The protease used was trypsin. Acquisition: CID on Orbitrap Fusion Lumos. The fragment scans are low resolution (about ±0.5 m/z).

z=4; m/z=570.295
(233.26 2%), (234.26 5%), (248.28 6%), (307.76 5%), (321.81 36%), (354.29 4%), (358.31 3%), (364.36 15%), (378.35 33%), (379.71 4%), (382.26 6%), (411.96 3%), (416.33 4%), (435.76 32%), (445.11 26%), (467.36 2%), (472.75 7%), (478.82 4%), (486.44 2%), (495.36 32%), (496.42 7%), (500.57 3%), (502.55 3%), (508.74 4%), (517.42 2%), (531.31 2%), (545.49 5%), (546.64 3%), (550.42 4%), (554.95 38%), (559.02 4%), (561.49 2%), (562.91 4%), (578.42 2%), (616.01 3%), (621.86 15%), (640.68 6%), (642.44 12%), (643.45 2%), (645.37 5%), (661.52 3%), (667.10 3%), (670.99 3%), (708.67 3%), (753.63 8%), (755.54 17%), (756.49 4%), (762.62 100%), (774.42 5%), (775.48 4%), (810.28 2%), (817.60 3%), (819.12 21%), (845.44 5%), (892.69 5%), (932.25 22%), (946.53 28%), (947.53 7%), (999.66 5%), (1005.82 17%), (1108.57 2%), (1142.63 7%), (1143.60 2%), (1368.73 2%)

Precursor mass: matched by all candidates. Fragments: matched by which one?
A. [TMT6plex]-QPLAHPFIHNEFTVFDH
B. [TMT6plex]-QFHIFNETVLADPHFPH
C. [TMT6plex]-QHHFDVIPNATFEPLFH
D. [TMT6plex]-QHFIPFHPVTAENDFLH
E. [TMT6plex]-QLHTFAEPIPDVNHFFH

(D)
The b and y ions that match come to 5 for A, 12 for B, 14 for C, 35 for D and 5 for E.

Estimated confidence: high
Annotated peaks:
y3: 416.33
y4: 531.31
y5: 645.37
y6: 774.42
y7: 845.44
y8: 946.53
y10: 1142.63
y13^2+: 762.62
y14^2+: 819.12
y15^2+: 892.69
b1: 358.31
b2: 495.36
b2^2+: 248.28
b3: 642.44
b3^2+: 321.81
b4: 755.54
b4^2+: 378.35
b6: 999.66
b9^2+: 667.10
b9^3+: 445.11
b12^2+: 817.60
b14^2+: 932.25
b14^3+: 621.86
b15^2+: 1005.82
a2: 467.36
b2 isotope: 496.42
b3 isotope: 643.45
y8 isotope: 947.53
y10 isotope: 1143.60